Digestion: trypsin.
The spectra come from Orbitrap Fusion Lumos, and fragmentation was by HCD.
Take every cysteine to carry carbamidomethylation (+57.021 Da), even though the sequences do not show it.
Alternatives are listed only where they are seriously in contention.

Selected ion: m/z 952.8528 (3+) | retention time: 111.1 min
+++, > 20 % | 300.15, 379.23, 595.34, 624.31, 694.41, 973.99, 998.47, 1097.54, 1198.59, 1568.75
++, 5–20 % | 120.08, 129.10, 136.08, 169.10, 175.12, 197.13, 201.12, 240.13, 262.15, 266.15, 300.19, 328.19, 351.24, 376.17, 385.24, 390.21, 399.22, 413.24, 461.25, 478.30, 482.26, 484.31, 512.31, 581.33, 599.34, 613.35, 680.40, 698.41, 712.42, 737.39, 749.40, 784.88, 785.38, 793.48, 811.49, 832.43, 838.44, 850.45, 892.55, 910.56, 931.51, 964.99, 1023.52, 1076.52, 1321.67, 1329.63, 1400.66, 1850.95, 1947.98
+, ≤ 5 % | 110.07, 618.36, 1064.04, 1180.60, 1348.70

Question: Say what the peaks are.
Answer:
175.12,y1
262.15,y2
390.21,y3
461.25,y4
624.31,y5
737.39,y6
838.44,y7
998.47,y8
1097.54,y9
1198.59,y10
1329.63,y11
1400.66,y12
1568.75,y14
784.88,y14^2
973.99,y18^2
1023.52,y19^2
300.15,b3
413.24,b4
512.31,b5
613.35,b6
712.42,b7
811.49,b8
910.56,b9
964.99,y18-H2O^2
595.34,b6-H2O
694.41,b7-H2O
793.48,b8-H2O
892.55,b9-H2O
385.24,a4
484.31,a5
169.10,int. PA
197.13,int. VP
201.12,int. VT
240.13,int. PAA
266.15,int. PPA
300.19,int. VTV
328.19,int. DLV
379.23,int. PPAL
136.08,imm Y
785.38,y14^2+i

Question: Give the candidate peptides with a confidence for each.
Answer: ALDLVTVVVPPALPAAMTVCTLYAQSR
Estimated probability: 99%